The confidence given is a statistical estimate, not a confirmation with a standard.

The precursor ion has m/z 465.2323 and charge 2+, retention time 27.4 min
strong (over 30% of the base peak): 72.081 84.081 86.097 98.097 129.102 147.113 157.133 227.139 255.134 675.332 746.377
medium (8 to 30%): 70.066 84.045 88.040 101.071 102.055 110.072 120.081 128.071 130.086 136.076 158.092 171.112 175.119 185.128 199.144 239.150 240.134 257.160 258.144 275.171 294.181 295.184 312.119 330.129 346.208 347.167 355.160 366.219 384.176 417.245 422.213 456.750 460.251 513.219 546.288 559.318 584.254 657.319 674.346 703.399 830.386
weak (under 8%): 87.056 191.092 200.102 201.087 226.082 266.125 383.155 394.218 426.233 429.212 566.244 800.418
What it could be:
- (+26)-VEEEAAQK [moderate, 75%]
Precursor neutral mass: 928.450 Da
Peak annotations:
72.081 immonium V
84.045 immonium E-H2O
84.081 immonium K-NH3
98.097 a1
101.071 immonium Q
102.055 immonium E
129.102 y1-H2O
130.086 y1-NH3
147.113 y1
200.102 internal AQ
201.087 internal EA
227.139 a2
255.134 b2
257.160 y2-H2O
258.144 y2-NH3
275.171 y2
312.119 internal EEA-H2O
330.129 internal EEA
346.208 y3
384.176 b3
417.245 y4
513.219 b4
546.288 y5
566.244 b5-H2O
584.254 b5
657.319 y6-H2O
675.332 y6

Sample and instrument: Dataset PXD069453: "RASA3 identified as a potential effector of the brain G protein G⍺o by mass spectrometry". The sample material stems from Mus musculus. The sample: material: whole brain lysate immunoprecipitate; treatment: anti-Gαo IP, GDP; dose: 100 µM nucleotide; extract: gel plug in-gel tryptic digest. The proteins had been digested by trypsin. Source instrument: Q Exactive Plus.